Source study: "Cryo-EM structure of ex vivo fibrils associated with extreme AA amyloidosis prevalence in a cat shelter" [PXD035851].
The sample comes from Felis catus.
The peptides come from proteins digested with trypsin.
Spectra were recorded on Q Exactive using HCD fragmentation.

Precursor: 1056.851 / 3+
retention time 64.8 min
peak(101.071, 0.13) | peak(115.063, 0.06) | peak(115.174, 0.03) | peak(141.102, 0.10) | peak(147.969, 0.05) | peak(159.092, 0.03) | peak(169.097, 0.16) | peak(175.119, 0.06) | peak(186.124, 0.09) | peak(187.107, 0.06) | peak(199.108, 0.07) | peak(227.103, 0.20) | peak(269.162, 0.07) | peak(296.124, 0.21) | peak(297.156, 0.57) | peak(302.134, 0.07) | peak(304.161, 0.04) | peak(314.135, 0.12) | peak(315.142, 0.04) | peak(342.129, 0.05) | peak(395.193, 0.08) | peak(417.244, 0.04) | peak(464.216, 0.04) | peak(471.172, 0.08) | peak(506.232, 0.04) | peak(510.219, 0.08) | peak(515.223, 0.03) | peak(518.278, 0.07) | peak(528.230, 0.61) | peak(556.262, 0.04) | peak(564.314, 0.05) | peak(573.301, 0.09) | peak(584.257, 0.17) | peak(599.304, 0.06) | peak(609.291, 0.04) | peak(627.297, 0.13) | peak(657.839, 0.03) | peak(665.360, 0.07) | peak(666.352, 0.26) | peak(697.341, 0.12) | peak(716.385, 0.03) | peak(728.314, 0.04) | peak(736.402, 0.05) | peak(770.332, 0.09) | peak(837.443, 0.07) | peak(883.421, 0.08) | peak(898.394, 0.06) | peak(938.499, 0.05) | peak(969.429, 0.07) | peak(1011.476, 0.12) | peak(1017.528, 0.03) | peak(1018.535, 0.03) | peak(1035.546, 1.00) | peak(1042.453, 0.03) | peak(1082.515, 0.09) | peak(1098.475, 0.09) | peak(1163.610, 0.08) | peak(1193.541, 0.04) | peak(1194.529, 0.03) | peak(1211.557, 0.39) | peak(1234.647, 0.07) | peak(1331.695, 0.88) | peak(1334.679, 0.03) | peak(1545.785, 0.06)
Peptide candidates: {"IPEDEIWQAEPESVDVPAQPTTATFLER": 0.99}
Modified residues: none
Formula: C141H214N34O49
Theoretical neutral mass: 3167.5299 Da
Bond coverage: 19 of 27
Protein match: Amine oxidase (MAOB, A0ABI7VS46)
Position in protein: 459-486
Protein's organism: Felis catus
Neutral mass: 3167.531 Da
Order taken from the database: I1-E5, P11-V14, D15-V16
Annotation: Q immonium = 101.07, internal PA-CO = 141.10, W immonium = 159.09, internal PA = 169.10, y1 = 175.12, internal SV = 187.11, internal PT = 199.11, internal PE = 227.10, internal PES-H2O = 296.12, internal PAQ = 297.16, internal SVD = 302.13, y2 = 304.16, internal PES = 314.14, internal PED = 342.13, y3 = 417.24, internal PEDE = 471.17, internal WQAE = 515.22, y9^2+ = 518.28, internal PESVD = 528.23, a5 = 556.26, y4 = 564.31, y10-H2O^2+ = 573.30, b5 = 584.26, internal PESVDV = 627.30, y12-NH3^2+ = 657.84, y5 = 665.36, y12^2+ = 666.35, b6 = 697.34, y6 = 736.40, internal PEDEIW = 770.33, y7 = 837.44, b7 = 883.42, y8 = 938.50, b8 = 1011.48, y9-H2O = 1017.53, y9-H2O isotope = 1018.54, y9 = 1035.55, b9 = 1082.52, y10 = 1163.61, b10-H2O = 1193.54, b10-NH3 = 1194.53, b10 = 1211.56, y11 = 1234.65, y12 = 1331.70, y14 = 1545.79